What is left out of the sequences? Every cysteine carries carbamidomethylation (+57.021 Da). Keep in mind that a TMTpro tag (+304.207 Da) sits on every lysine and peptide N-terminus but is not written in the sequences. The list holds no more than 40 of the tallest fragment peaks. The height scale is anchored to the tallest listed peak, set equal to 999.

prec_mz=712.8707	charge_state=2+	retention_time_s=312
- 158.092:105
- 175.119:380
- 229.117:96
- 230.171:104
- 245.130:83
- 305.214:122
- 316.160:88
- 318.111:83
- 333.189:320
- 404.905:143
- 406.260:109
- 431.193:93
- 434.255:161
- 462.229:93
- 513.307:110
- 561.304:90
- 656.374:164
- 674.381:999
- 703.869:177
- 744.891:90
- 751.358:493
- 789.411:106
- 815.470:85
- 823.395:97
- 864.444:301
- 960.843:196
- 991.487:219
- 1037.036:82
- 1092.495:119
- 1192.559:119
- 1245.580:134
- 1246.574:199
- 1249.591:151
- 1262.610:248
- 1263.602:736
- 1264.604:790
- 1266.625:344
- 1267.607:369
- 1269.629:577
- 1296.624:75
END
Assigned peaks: 175.119 = y1, 333.189 = y3, 462.229 = y4, 561.304 = y5, 674.381 = y6, 789.411 = y7, 991.487 = y9, 434.255 = b1, 751.358 = b4, 864.444 = b5, 158.092 = y1-NH3, 316.160 = y3-NH3, 656.374 = y6-H2O, 406.260 = a1, 703.869 = precursor-H2O 2+, 229.117 = internal-DI, 318.111 = internal-MAD, 431.193 = internal-MADI, 305.214 = intact tag
Shortlist: {"EMADIVEASR": 0.99}
Mods: only the fixed ones
Molecular formula: C53[13C]7H102N14[15N]2O21S
Theoretical neutral mass: 1423.7302 Da
Precursor mass error: -2.3 ppm
Explained intensity: 46%
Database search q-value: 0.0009
Protein: Cingulin-like protein 1 (CGNL1, Q0VF96)
Residues: 956-965
Species: Homo sapiens
Measured neutral mass: 1423.727 Da

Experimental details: In terms of species, the sample is from Homo sapiens. Experimental condition: run type: fraction series; material: spinal cord tissue; extract: high-pH reversed-phase peptide fraction; fraction: 43. Proteolysis was carried out with trypsin. MS/MS on Orbitrap Astral, fragmentation by HCD.